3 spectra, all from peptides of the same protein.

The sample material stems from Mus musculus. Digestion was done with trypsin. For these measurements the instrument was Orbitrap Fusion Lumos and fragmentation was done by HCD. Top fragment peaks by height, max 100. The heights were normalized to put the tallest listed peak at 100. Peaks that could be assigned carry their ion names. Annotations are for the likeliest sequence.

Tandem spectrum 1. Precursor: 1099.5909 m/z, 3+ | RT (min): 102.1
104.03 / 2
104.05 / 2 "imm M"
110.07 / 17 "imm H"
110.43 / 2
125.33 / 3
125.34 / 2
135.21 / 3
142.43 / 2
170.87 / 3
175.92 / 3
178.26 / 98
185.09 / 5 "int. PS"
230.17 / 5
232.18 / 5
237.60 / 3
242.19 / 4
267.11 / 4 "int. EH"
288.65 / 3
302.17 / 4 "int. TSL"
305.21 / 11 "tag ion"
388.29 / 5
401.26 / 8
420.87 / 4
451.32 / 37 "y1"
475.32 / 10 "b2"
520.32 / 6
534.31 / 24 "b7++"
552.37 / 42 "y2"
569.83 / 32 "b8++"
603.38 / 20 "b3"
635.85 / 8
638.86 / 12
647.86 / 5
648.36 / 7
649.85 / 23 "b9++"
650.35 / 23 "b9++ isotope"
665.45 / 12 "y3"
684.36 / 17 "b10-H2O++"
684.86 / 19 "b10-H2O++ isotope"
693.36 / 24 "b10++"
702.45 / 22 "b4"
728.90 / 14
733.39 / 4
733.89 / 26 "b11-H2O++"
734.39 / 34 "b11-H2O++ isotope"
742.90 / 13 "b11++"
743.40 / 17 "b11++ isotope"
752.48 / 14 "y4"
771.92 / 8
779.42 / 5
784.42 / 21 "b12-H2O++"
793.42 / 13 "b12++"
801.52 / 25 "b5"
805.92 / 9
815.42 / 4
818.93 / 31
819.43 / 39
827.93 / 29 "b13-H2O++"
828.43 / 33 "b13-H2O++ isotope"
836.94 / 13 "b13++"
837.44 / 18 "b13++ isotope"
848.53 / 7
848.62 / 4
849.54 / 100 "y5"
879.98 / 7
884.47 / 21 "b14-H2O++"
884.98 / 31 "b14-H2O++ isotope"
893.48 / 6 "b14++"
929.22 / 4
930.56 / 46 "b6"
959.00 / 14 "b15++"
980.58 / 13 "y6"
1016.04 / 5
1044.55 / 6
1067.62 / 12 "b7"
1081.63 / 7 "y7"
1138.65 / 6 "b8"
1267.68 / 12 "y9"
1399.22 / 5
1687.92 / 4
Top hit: [TMTpro]-GLQVVEHAC[Carbamidomethyl]SVTSLMLGETMPSITK[TMTpro] (confidence 99%)

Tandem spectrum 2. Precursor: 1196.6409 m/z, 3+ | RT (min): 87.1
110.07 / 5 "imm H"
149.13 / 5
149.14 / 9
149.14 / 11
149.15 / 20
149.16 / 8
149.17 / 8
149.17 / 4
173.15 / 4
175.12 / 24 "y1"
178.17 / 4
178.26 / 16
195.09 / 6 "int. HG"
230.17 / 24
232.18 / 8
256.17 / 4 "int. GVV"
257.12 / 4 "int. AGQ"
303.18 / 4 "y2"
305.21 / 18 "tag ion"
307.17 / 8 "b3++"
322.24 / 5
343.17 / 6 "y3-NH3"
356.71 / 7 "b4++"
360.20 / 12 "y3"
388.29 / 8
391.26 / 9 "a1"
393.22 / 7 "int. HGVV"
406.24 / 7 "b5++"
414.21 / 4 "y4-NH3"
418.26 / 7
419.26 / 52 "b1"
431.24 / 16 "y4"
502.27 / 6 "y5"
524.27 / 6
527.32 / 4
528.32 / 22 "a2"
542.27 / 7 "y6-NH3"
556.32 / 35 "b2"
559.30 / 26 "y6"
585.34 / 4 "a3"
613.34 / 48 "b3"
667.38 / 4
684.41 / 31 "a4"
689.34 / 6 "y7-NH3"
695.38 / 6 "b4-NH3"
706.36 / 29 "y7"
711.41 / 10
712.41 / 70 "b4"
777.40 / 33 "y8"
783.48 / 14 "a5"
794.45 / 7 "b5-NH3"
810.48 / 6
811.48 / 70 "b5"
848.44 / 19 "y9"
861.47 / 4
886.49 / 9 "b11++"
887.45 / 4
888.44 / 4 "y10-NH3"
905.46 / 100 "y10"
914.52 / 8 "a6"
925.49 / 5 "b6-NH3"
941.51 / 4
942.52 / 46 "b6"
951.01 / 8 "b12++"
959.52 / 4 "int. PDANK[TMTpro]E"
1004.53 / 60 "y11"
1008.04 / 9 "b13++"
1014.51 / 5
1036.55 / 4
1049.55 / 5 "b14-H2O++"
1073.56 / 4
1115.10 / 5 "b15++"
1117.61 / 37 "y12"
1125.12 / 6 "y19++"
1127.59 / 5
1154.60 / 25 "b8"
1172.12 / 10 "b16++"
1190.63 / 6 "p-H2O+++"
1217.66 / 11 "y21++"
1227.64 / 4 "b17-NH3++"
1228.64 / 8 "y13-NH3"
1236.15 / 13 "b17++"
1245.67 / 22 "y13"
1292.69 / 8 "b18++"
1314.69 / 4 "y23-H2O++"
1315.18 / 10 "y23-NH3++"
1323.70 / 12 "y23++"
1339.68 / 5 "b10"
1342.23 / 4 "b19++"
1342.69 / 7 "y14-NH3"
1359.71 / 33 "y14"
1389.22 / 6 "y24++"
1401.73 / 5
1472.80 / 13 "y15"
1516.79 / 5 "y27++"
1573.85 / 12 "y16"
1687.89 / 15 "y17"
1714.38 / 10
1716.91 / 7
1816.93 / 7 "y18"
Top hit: [TMTpro]-NHGVVMPDANK[TMTpro]ENTLNQLVGAAFGAAGQR (confidence 99%)

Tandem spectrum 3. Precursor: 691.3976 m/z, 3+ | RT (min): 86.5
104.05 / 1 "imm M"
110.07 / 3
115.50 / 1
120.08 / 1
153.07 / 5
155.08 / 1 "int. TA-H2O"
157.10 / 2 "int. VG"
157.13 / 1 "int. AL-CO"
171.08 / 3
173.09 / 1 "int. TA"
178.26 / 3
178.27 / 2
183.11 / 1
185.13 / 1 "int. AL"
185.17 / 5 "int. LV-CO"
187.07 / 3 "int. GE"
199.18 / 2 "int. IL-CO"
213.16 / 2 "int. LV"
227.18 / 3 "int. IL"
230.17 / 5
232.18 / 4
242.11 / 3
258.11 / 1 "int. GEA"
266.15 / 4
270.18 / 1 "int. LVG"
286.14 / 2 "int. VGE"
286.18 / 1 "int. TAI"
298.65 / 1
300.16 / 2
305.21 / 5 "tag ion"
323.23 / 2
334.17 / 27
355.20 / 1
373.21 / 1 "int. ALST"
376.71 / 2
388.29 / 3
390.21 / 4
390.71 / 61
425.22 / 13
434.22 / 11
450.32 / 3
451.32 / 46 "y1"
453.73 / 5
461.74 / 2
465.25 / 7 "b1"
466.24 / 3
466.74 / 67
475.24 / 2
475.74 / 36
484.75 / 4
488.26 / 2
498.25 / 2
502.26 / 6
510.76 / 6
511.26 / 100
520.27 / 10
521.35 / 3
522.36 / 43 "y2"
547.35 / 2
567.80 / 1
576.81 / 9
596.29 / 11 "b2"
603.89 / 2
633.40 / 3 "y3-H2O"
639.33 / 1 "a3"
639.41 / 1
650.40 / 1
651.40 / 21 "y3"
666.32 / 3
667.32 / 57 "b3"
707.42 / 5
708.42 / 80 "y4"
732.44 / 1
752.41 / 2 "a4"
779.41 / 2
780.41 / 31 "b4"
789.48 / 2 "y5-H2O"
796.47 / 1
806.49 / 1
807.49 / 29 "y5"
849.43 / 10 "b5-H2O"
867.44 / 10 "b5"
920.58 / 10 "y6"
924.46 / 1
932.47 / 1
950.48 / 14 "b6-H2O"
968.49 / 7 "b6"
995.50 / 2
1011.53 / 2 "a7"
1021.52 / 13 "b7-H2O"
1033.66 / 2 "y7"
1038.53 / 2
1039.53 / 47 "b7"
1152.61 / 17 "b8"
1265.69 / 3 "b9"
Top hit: [TMTpro]-C[Carbamidomethyl]MALSTAILVGEAK[TMTpro] (confidence 99%)

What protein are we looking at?
Methylmalonate-semialdehyde/malonate-semialdehyde dehydrogenase [acylating], mitochondrial (Aldh6a1, Q9EQ20).

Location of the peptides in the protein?
GLQVVEHACSVTSLMLGETMPSITK (141-165), NHGVVMPDANKENTLNQLVGAAFGAAGQR (288-316), CMALSTAILVGEAK (317-330).

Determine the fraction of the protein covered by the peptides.
In residues: 68 of 535, or 13%.